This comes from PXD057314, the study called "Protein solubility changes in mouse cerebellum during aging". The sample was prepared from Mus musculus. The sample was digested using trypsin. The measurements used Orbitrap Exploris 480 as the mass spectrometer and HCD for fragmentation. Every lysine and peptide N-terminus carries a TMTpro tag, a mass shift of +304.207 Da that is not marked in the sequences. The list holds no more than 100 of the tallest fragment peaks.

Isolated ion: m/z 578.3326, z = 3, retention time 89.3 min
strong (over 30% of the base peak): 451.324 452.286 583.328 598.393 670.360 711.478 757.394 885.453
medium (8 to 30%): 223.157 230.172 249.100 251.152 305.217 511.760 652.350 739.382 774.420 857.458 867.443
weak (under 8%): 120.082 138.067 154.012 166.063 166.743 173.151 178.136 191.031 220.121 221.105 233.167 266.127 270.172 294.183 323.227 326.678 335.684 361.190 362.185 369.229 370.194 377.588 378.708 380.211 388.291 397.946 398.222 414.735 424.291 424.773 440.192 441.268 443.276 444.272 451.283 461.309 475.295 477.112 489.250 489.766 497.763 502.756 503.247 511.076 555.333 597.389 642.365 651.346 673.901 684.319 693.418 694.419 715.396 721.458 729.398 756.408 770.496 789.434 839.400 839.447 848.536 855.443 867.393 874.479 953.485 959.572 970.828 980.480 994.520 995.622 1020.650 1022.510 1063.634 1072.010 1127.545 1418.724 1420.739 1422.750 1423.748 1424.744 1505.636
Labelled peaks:
y1: 451.324
y2: 598.393
y3: 711.478
y4: 848.536
y4^2+: 424.773
y6: 1063.634
b1: 452.286
b2: 583.328
b3: 670.360
b4: 757.394
b5: 885.453
b6: 1022.510
b6^2+: 511.760
y5-NH3: 959.572
b3-H2O: 652.350
b4-H2O: 739.382
b5-H2O: 867.443
b6-H2O^2+: 502.756
b6-NH3^2+: 503.247
a1: 424.291
a2: 555.333
a3: 642.365
a4: 729.398
a5: 857.458
a6: 994.520
internal HL-CO: 223.157
internal HL: 251.152
internal QH: 266.127
internal HLF: 398.222
internal SSQH: 440.192
imm F: 120.082
intact tag: 305.217
Putative peptide: FMSSQHLFK, secure
Formula: C68[13C]14H127N15[15N]4O19S
Calculated mass: 1731.9627 Da
Precursor mass error: +7.6 ppm
Bond coverage: 8 of 8
Protein's organism: Mus musculus
Observed mass: 1731.976 Da
Stretches of unproven order: none